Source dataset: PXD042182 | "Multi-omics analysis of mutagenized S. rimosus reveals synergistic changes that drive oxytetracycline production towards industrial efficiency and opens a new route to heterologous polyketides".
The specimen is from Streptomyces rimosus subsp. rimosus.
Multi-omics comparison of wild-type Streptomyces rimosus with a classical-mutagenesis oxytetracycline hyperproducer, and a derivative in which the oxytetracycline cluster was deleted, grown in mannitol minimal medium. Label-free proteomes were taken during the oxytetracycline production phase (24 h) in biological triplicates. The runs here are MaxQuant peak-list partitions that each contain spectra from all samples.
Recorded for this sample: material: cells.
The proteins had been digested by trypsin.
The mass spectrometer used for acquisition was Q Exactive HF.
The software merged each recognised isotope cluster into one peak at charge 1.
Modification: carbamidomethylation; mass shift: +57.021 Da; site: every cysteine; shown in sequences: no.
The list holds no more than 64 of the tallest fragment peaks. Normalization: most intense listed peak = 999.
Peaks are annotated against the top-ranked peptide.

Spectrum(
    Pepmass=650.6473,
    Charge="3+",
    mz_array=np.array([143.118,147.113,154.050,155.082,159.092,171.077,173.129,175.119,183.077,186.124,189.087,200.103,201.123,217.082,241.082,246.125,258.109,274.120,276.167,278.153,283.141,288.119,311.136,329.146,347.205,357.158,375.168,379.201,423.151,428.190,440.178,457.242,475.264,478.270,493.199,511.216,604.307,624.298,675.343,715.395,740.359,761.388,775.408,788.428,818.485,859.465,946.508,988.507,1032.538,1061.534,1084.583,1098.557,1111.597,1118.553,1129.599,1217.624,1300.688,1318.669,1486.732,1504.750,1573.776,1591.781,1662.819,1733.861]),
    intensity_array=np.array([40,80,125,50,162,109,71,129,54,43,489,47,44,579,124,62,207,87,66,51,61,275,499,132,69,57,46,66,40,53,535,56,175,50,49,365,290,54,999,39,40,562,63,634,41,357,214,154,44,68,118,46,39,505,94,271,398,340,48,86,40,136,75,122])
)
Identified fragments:
- 147.11: y1
- 278.15: y2
- 379.20: y3
- 478.27: y4
- 761.39: y7
- 946.51: y9
- 1061.53: y10
- 1118.55: y11
- 1217.62: y12
- 1318.67: y13
- 1504.75: y14
- 1591.78: y15
- 1662.82: y16
- 1733.86: y17
- 217.08: b2
- 288.12: b3
- 1486.73: y14-H2O
- 1573.78: y15-H2O
- 189.09: a2
- 329.15: internal VGDG
- 357.16: internal SWT-H2O
- 375.17: internal SWT
- 159.09: immonium W
Interpretation: SEAASWTVGDGKPGEVTMK (confidence 99%)
Modified residues: none | Explained intensity: 40% | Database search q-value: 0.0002 | Residues whose order the peaks leave open: S1-E2, G11-K12, P13-E15